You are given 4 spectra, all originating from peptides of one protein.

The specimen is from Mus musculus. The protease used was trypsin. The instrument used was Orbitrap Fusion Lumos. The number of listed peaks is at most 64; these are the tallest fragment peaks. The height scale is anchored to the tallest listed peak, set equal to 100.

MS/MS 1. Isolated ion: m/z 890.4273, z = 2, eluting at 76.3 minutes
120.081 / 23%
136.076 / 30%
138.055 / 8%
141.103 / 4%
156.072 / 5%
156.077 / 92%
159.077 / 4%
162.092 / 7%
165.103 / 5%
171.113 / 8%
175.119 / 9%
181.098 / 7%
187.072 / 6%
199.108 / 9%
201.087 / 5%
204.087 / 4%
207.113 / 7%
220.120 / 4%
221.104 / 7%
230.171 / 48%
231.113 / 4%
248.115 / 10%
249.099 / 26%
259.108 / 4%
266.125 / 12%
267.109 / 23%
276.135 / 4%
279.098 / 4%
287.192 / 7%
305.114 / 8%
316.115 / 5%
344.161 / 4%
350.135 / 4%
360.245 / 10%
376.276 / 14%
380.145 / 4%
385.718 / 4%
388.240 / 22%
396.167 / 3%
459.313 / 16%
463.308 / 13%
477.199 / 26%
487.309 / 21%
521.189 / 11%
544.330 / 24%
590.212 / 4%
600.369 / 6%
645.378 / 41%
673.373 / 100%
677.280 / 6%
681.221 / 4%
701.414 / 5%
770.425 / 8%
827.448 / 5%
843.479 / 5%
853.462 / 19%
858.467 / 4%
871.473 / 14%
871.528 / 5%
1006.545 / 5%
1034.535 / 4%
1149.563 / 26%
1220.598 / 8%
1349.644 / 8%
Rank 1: (tmt)-GTVGEPTYDAEFQH, 0.99
Fragment annotation: 120.081 -> imm F | 136.076 -> imm Y | 156.077 -> y1 | 159.077 -> GE-CO internal | 171.113 -> PT-CO internal | 181.098 -> PT-H2O internal | 187.072 -> GE internal | 199.108 -> PT internal | 201.087 -> AE internal | 230.171 -> intact tag | 266.125 -> y2-H2O | 267.109 -> y2-NH3 | 276.135 -> FQ internal | 279.098 -> YD internal | 287.192 -> b1 | 316.115 -> DAE internal | 350.135 -> YDA internal | 360.245 -> a2 | 380.145 -> TYD internal | 388.240 -> b2 | 459.313 -> a3 | 477.199 -> PTYD internal | 487.309 -> b3 | 544.330 -> b4 | 645.378 -> a5 | 673.373 -> b5 | 677.280 -> PTYDAE internal | 770.425 -> b6 | 843.479 -> a7 | 853.462 -> b7-H2O | 871.473 -> b7 | 1006.545 -> a8 | 1034.535 -> b8 | 1149.563 -> b9 | 1220.598 -> b10 | 1349.644 -> b11

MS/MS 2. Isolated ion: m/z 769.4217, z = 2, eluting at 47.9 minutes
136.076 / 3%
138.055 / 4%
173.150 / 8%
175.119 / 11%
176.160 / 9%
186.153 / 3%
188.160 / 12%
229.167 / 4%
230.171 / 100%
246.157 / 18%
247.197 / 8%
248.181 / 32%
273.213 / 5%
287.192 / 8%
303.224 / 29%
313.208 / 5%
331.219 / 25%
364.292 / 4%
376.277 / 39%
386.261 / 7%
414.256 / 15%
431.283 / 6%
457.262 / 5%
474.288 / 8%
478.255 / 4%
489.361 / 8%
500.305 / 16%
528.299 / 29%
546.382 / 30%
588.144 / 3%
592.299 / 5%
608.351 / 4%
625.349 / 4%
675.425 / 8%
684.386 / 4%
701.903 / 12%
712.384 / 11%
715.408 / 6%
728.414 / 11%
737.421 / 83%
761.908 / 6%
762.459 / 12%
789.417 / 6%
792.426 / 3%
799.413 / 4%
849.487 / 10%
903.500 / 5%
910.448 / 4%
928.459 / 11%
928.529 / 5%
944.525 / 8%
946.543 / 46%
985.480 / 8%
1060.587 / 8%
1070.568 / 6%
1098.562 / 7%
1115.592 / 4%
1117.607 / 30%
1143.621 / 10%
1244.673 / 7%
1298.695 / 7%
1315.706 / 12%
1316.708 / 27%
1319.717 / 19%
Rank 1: (tmt)-TM(ox)NPSSEGLK(tmt), 0.99
Fragment annotation: 230.171 -> intact tag | 303.224 -> a1 | 331.219 -> b1 | 376.277 -> y1 | 414.256 -> b2-CH4SO | 478.255 -> b2 | 489.361 -> y2 | 528.299 -> b3-CH4SO | 546.382 -> y3 | 592.299 -> b3 | 625.349 -> b4-CH4SO | 675.425 -> y4 | 712.384 -> b5-CH4SO | 737.421 -> precursor-CH4SO 2+ | 762.459 -> y5 | 799.413 -> b6-CH4SO | 849.487 -> y6 | 928.459 -> b7-CH4SO | 928.529 -> y7-H2O | 946.543 -> y7 | 985.480 -> b8-CH4SO | 1060.587 -> y8 | 1098.562 -> b9-CH4SO | 1143.621 -> y9-CH4SO

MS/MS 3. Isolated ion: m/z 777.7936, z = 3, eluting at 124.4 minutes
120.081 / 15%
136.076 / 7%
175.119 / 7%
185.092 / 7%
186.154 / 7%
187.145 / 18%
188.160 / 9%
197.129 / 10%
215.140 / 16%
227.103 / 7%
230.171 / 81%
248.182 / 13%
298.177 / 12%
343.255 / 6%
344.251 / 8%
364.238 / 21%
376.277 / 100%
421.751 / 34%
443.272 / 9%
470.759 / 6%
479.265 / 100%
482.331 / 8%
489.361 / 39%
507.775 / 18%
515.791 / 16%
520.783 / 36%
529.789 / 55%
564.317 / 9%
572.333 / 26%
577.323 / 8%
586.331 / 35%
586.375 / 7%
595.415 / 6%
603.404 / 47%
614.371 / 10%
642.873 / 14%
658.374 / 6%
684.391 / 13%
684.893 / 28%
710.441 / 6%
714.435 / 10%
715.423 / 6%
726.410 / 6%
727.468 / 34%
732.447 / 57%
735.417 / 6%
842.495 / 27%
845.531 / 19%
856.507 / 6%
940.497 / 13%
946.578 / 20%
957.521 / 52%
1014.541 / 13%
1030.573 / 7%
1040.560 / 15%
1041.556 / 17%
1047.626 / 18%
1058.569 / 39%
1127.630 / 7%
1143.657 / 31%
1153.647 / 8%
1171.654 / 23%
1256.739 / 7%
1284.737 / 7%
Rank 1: (tmt)-RILDDDTIITTLENLK(tmt), 0.99
Fragment annotation: 187.145 -> TI-CO internal | 197.129 -> TI-H2O internal | 215.140 -> TI internal | 230.171 -> intact tag | 364.238 -> b4 2+ | 376.277 -> y1 | 421.751 -> b5 2+ | 479.265 -> b6 2+ | 482.331 -> b2-NH3 | 489.361 -> y2 | 520.783 -> b7-H2O 2+ | 529.789 -> b7 2+ | 577.323 -> b8-H2O 2+ | 586.331 -> b8 2+ | 586.375 -> y3-NH3 | 595.415 -> b3-NH3 | 603.404 -> y3 | 642.873 -> b9 2+ | 684.391 -> b10-H2O 2+ | 710.441 -> b4-NH3 | 714.435 -> y4-H2O | 715.423 -> y4-NH3 | 727.468 -> b4 | 732.447 -> y4 | 842.495 -> b5 | 845.531 -> y5 | 940.497 -> b6-NH3 | 946.578 -> y6 | 957.521 -> b6 | 1030.573 -> a7 | 1040.560 -> b7-H2O | 1041.556 -> b7-H2O isotope | 1047.626 -> y7 | 1058.569 -> b7 | 1143.657 -> a8 | 1153.647 -> b8-H2O | 1171.654 -> b8 | 1256.739 -> a9 | 1284.737 -> b9

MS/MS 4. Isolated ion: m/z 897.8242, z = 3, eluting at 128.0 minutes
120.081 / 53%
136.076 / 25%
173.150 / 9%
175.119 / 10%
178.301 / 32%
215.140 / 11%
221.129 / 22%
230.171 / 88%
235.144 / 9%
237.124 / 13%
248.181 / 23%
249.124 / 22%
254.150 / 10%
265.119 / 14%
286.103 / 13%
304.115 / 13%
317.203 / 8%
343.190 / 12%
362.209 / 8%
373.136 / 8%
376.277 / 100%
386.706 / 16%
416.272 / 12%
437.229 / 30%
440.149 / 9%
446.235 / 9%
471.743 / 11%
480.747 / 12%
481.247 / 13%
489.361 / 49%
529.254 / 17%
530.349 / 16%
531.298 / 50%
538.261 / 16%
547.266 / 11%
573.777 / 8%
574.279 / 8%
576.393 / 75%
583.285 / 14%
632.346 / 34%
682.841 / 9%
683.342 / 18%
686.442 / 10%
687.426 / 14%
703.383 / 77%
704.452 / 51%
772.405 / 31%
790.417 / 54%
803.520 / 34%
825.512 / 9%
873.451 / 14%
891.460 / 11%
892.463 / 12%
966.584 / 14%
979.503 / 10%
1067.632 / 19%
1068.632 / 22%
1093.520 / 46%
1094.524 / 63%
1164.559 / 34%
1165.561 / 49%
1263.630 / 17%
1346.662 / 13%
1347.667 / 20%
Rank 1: (tmt)-SVDTASTSDAVTFITYVQSLK(tmt), 0.99
Fragment annotation: 120.081 -> imm F | 136.076 -> imm Y | 215.140 -> IT internal | 221.129 -> TF-CO internal | 230.171 -> intact tag | 237.124 -> TY-CO internal | 249.124 -> TF internal | 265.119 -> TY internal | 286.103 -> TSD-H2O internal | 304.115 -> TSD internal | 317.203 -> b1 | 362.209 -> TFI internal | 376.277 -> y1 | 416.272 -> b2 | 489.361 -> y2 | 531.298 -> b3 | 576.393 -> y3 | 632.346 -> b4 | 686.442 -> y4-H2O | 687.426 -> y4-NH3 | 703.383 -> b5 | 704.452 -> y4 | 772.405 -> b6-H2O | 790.417 -> b6 | 803.520 -> y5 | 873.451 -> b7-H2O | 891.460 -> b7 | 892.463 -> b7 isotope | 966.584 -> y6 | 1067.632 -> y7 | 1068.632 -> y7 isotope | 1093.520 -> b9 | 1164.559 -> b10 | 1263.630 -> b11 | 1346.662 -> b12-H2O | 1347.667 -> b12-H2O isotope

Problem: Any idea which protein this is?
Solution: Cytoplasmic dynein 1 heavy chain 1 (Dync1h1, Q9JHU4).